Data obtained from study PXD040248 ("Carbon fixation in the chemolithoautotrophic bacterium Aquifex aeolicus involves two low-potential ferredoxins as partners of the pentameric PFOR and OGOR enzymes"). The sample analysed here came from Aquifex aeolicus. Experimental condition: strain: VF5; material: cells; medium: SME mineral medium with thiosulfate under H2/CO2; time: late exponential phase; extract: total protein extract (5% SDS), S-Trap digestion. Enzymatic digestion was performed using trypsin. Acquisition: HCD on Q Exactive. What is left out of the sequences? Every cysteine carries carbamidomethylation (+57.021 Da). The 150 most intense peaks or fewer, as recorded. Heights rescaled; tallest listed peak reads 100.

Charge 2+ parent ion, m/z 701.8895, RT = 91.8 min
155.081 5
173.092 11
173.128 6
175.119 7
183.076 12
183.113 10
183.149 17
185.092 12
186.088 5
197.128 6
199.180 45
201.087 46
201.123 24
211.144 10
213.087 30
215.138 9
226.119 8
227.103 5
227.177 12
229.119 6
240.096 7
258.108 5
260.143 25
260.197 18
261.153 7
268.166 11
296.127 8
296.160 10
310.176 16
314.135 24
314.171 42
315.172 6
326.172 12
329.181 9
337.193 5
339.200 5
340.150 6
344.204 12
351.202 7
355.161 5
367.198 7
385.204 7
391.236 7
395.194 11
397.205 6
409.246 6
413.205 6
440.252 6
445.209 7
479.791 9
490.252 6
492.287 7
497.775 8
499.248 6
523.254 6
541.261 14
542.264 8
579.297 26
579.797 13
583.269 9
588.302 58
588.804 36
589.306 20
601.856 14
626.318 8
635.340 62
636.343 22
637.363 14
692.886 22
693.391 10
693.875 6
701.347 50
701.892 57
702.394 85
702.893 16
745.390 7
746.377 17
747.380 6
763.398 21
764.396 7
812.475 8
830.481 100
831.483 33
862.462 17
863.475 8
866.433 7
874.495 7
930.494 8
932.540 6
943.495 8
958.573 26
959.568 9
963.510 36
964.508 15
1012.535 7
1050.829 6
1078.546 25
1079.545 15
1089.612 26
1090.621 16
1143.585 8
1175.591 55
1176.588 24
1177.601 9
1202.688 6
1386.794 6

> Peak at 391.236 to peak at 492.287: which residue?
The residue matching the gap of 101.051 is threonine (T), residue mass 101.048.

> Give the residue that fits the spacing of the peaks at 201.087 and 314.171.
That is a gap of 113.084, so it matches leucine or isoleucine (L/I) (residue mass 113.084).

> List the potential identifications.
EAIMKPQLTMLK - 0.90

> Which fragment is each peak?
173.092 a2; 183.076 b2-H2O; 201.087 b2; 260.197 y2; 296.160 b3-H2O; 314.171 b3; 315.172 b3 isotope; 339.200 internal PQL; 391.236 y3; 440.252 internal PQLT; 445.209 b4; 479.791 y8++; 492.287 y4; 497.775 b9-H2O++; 601.856 y10++; 637.363 y11++; 692.886 p-H2O++; 693.391 p-H2O++ isotope; 701.892 p++; 702.394 p++ isotope; 702.893 p++ 2nd isotope; 812.475 y7-H2O; 830.481 y7; 831.483 y7 isotope; 958.573 y8; 1012.535 b9; 1089.612 y9; 1090.621 y9 isotope; 1143.585 b10; 1202.688 y10

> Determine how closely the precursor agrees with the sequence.
The expected m/z is 701.8935, making the error -5.7 ppm.